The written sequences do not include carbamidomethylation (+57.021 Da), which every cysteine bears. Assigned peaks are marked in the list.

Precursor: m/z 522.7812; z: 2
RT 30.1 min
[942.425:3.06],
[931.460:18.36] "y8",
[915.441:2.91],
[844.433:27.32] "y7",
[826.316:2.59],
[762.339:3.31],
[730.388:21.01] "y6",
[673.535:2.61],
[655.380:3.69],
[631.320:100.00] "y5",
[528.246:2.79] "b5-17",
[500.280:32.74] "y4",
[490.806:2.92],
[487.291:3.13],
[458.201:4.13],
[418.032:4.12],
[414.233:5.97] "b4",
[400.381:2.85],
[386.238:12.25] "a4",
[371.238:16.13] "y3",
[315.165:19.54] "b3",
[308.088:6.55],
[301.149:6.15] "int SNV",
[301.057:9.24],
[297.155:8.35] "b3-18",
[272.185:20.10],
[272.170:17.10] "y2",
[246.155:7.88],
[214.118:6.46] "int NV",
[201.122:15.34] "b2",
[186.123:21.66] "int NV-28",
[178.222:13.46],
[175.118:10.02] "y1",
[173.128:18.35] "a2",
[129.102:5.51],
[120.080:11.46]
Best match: LSNVMEVPR
Probability: 0.99
Calculated monoisotopic mass: 1043.5434 Da
Precursor mass error: +4.3 ppm
Residues the ladder does not order: none

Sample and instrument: Proteins were digested with trypsin. How were the spectra acquired? On Orbitrap Fusion Lumos, using HCD.